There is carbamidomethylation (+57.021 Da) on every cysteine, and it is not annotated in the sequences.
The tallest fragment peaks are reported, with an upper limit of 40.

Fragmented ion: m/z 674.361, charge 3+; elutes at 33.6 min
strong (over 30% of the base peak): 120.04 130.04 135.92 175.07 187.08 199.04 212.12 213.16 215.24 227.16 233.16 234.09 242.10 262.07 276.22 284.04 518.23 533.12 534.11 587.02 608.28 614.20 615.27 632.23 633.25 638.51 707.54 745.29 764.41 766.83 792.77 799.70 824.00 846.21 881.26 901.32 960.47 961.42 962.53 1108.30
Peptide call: NFLTELQASGSQLVGTSLR
Reliability: very likely
Elemental formula: C87H145N25O30 | Bonds covered: 7 of 18 | Source protein: Nuclear protein localization protein 4 homolog (Npl4, Q9VBP9) | Protein positions: 78-96 | Protein's organism: Drosophila melanogaster
Fragment matches: [(120.04, "Imm-F"), (175.07, "y1"), (262.07, "b2"), (533.12, "y5"), (632.23, "y6"), (633.25, "y6 13C"), (745.29, "y7"), (824.00, "y16^2 or b16^2"), (846.21, "b7"), (960.47, "y9"), (961.42, "y9 13C")]

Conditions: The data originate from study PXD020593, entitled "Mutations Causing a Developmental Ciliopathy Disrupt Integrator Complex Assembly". Species listed for the study: Drosophila melanogaster and Homo sapiens. The study identifies INTS13 germline variants in families with an oral-facial-digital ciliopathy and tests how they affect Integrator complex assembly. These runs are affinity pull-downs from nuclear extracts of S2 cells expressing tagged wild-type INTS13, the two patient-derived INTS13 variants, or INTS15, compared with control pull-downs, to identify co-purifying Integrator subunits. The sample: strain: S2. Enzymatic digestion was performed using trypsin. MS used: Orbitrap Fusion. Expect fragment mass errors of up to 0.5 m/z.